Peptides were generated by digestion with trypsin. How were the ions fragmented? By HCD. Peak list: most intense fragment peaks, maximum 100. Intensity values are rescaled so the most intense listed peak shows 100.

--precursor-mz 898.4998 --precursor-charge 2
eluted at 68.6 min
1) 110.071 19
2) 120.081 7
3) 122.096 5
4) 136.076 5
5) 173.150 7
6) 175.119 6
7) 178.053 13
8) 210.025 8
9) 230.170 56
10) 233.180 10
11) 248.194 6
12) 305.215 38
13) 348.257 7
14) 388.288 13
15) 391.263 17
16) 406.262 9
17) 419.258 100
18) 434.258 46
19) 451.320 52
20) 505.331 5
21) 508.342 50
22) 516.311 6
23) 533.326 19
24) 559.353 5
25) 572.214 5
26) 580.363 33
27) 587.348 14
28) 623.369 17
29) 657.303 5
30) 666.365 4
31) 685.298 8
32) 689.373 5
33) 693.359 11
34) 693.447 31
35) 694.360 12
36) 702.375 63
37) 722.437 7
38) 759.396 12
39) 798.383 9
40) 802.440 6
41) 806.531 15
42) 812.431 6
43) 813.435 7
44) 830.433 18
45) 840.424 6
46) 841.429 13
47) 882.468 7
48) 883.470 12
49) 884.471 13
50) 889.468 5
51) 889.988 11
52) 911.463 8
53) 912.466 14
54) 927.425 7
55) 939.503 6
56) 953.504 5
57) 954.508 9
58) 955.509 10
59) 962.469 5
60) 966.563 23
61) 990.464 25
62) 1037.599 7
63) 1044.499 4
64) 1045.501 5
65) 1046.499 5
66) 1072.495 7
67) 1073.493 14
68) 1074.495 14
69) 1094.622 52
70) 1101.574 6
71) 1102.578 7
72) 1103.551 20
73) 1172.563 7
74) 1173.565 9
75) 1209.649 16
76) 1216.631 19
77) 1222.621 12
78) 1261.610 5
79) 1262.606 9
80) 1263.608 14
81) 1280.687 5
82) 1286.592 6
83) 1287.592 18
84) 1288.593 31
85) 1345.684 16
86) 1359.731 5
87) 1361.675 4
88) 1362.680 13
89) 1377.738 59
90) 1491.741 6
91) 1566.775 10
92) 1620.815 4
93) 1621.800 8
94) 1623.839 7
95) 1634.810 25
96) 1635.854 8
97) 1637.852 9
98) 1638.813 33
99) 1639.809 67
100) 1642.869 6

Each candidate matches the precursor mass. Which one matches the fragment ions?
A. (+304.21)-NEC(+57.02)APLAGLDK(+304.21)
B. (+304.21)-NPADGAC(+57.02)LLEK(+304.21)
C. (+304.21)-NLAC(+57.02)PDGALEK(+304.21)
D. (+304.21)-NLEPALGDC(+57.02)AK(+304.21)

Select B ((+304.21)-NPADGAC(+57.02)LLEK(+304.21)).

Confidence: almost certain
Peak identities: {"451.320": "y1", "580.363": "y2", "693.447": "y3", "806.531": "y4", "966.563": "y5", "1037.599": "y6", "1094.622": "y7", "1209.649": "y8", "1280.687": "y9", "1377.738": "y10", "689.373": "y10²⁺", "419.258": "b1", "516.311": "b2", "587.348": "b3", "702.375": "b4", "759.396": "b5", "830.433": "b6", "990.464": "b7", "1103.551": "b8", "1216.631": "b9", "1345.684": "b10", "1359.731": "y10-H2O", "391.263": "a1", "559.353": "a3", "802.440": "a6", "962.469": "a7", "889.988": "precursor-NH3²⁺", "572.214": "int(PADGAC(+57.02))", "305.215": "whole tag"}